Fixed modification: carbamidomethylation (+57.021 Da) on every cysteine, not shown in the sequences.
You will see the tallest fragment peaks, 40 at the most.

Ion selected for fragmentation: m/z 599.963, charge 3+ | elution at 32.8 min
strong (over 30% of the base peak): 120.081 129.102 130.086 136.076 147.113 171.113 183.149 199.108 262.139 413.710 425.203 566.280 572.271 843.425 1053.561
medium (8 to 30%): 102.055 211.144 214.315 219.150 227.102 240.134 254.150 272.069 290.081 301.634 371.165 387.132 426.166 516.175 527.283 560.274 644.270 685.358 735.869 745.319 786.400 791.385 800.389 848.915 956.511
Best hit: TPECEKPIGTLFYDK (secure, 99%)
Modified residues: only the fixed ones
Elemental formula: C81H124N18O26S
Calculated monoisotopic mass: 1796.8655 Da
Residues whose order the peaks leave open: C4-K6
Fragment matches: 102.055 -> E immonium, 120.081 -> F immonium, 129.102 -> y1-H2O, 130.086 -> y1-NH3, 136.076 -> Y immonium, 147.113 -> y1, 171.113 -> a2, 183.149 -> internal PI-CO, 199.108 -> b2, 211.144 -> internal PI, 227.102 -> internal PE, 262.139 -> y2, 272.069 -> internal EC-H2O, 290.081 -> internal EC, 387.132 -> internal PEC, 425.203 -> y3, 426.166 -> internal FYD, 516.175 -> internal PECE, 527.283 -> y9^2, 566.280 -> y14^3, 572.271 -> y4, 644.270 -> internal PECEK, 685.358 -> y5, 735.869 -> y12^2, 745.319 -> b6, 786.400 -> y6, 791.385 -> y13-H2O^2, 800.389 -> y13^2, 843.425 -> y7, 848.915 -> y14^2, 956.511 -> y8, 1053.561 -> y9

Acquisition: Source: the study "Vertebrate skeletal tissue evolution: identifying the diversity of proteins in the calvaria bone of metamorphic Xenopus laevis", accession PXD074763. organism=Xenopus laevis. The proteins had been digested by trypsin. Fragment spectra were generated by HCD and measured on Q Exactive HF-X.